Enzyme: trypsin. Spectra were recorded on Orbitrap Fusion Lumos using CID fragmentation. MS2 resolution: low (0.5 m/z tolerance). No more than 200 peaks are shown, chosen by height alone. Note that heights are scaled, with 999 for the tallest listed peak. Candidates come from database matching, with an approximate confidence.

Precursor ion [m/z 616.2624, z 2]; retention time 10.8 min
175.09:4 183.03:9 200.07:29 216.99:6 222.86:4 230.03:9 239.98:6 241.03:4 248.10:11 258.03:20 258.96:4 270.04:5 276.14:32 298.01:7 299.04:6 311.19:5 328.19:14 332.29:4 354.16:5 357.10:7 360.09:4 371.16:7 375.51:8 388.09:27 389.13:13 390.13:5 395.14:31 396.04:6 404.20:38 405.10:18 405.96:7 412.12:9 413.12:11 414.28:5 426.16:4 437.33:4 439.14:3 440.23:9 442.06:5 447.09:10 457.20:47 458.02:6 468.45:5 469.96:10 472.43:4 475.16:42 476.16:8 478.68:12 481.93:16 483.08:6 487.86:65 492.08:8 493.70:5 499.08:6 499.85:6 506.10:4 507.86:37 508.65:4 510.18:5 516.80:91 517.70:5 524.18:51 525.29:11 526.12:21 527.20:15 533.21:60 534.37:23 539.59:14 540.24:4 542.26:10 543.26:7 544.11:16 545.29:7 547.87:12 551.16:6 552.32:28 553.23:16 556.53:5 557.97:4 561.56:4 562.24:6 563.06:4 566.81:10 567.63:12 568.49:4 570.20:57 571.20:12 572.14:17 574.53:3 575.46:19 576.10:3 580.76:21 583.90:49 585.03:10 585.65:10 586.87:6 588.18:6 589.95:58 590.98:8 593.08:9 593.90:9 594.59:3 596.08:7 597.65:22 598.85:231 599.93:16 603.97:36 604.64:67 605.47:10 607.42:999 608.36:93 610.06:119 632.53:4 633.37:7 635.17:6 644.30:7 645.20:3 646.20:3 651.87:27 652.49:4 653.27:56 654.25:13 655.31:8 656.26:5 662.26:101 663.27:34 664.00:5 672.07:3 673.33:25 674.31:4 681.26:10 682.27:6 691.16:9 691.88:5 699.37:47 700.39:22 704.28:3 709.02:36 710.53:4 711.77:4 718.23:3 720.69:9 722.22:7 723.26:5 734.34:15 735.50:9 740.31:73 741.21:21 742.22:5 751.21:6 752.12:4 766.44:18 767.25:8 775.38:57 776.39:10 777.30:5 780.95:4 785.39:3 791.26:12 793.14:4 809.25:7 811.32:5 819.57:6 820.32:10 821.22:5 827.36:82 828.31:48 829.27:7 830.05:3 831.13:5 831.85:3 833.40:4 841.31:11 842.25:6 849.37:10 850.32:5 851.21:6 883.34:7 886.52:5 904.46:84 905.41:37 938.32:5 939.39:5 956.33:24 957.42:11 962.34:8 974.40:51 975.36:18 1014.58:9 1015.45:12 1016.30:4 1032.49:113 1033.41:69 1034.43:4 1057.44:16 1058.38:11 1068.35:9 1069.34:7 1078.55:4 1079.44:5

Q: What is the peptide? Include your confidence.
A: QEFSSEEM(ox)TK, 99%

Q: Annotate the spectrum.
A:
388.09 → b3-NH3
395.14 → y3
396.04 → y3 13C
475.16 → b4-NH3
476.16 → b4-NH3 13C
487.86 → y8²⁺
524.18 → y4
525.29 → y4 13C
552.32 → y9²⁺
607.42 → precursor-H2O²⁺
653.27 → y5
654.25 → y5 13C
740.31 → y6
741.21 → y6 13C
827.36 → y7
828.31 → y7 13C
974.40 → y8
975.36 → y8 13C

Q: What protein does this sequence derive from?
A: Vascular cell adhesion protein 1 (Vcam1, P29533), residues 162 to 171 (shared; other genes: 1).

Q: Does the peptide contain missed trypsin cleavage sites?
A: No.

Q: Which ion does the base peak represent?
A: The peak at m/z 607.42 is the ion precursor-H2O²⁺, which here means the whole peptide after loss of water.

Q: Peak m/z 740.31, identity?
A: m/z 740.31 is assigned as y6, that is, the last 6 residues (SEEMTK), charge 1+.